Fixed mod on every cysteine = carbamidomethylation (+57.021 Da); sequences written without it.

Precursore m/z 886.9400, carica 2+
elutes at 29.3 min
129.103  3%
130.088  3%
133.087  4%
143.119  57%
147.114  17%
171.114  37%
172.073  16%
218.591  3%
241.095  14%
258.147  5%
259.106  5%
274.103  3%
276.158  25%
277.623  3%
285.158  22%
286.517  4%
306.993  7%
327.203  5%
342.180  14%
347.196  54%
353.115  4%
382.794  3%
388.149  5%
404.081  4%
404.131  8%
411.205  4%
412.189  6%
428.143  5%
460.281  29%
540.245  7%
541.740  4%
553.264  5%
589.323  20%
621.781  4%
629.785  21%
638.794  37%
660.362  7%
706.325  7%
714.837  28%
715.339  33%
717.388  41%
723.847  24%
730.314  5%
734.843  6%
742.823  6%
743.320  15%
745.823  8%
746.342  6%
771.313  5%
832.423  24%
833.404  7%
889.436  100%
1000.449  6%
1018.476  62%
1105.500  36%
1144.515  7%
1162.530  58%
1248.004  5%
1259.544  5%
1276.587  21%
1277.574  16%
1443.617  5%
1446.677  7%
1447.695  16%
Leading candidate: (+42.01)-KRGINGSEGDGAEIAEK [probable, 90%]
PTMs: acetylation on the N-terminus
Molecular formula: C72H121N23O29
Theoretical neutral mass: 1771.8701 Da
Mass error: -2.6 ppm
Intensity explained: 80%
Bonds covered: 14 of 16
Protein match: Cytoplasmic dynein 2 light intermediate chain 1 (DYNC2LI1, Q8TCX1)
Precursor neutral mass: 1771.865 Da
Fragment annotation: {"y1-H2O": 129.103, "y1-NH3": 130.088, "a1": 143.119, "y1": 147.114, "b1": 171.114, "int(NG)": 172.073, "int(NGS-H2O)": 241.095, "y2-H2O": 258.147, "int(NGS)": 259.106, "int(GSE)": 274.103, "y2": 276.158, "int(GIN)": 285.158, "int(GING)": 342.180, "y3": 347.196, "int(NGSE)": 388.149, "y4": 460.281, "y11++": 553.264, "y5": 589.323, "y13-H2O++": 629.785, "y13++": 638.794, "y6": 660.362, "y15-H2O++": 714.837, "y15-NH3++": 715.339, "y7": 717.388, "y15++": 723.847, "y9": 889.436, "y10": 1018.476, "y11": 1105.500, "y12-H2O": 1144.515, "y12": 1162.530, "y13-NH3": 1259.544, "y13": 1276.587, "y15": 1446.677}

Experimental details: The sample was sourced from Homo sapiens. Fragment ions were generated by HCD.